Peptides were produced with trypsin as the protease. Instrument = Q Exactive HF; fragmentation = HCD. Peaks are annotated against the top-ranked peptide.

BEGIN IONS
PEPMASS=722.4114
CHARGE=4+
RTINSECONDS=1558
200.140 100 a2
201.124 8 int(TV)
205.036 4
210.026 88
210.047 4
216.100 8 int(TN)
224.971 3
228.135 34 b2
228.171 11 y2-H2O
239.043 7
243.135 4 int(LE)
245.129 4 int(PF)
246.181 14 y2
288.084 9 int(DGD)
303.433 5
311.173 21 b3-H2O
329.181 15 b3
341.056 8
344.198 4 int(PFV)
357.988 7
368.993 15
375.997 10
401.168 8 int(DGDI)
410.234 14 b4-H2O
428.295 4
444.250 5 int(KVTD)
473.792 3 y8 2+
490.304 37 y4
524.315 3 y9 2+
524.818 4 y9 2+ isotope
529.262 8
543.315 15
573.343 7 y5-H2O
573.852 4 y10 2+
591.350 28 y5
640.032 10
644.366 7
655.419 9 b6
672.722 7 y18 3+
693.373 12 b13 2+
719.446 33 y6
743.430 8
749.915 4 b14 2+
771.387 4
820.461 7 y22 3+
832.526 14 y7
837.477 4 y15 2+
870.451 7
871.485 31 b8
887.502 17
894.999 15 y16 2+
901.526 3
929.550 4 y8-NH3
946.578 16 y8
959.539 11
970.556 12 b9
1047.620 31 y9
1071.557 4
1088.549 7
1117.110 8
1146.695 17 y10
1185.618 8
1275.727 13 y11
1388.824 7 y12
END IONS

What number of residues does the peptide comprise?
Its length is 26 residues.

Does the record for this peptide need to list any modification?
The answer is no.

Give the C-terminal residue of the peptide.
Residue: lysine (K).

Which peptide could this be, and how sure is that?
NITVKVTDVKDGDILEVTNIKTPFVK (prob. 99%)

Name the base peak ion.
The peak at m/z 200.140 is assigned to a2, which represents the first 2 residues (NI), charge 1+, minus CO.

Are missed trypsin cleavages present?
3, after K5, K10 and K21.

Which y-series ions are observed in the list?
y2, y4, y5, y6, y7, y8, y9, y10, y11, y12, y15, y16, y18 and y22.